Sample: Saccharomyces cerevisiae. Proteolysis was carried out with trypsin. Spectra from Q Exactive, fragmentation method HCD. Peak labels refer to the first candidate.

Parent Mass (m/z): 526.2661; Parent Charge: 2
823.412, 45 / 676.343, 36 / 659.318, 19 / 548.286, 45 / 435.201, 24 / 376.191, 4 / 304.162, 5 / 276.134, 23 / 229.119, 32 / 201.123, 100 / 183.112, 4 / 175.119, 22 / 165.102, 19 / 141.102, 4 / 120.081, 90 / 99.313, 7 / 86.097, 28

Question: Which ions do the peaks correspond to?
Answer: 175.119 [y1 +R], 304.162 [y2 +E], 435.201 [y3 +M], 548.286 [y4 +L], 676.343 [y5 +Q], 823.412 [y6 +F], 229.119 [b2 +DL], 376.191 [b3 +F], 659.318 [y5-NH3], 201.123 [a2], 276.134 [int. FQ], 86.097 [L/I immonium], 120.081 [F immonium]

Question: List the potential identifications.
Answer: DLFQLMER, confident

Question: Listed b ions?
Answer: b2 and b3.

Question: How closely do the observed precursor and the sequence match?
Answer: Against the calculated m/z of 526.2657, the error is +0.8 ppm.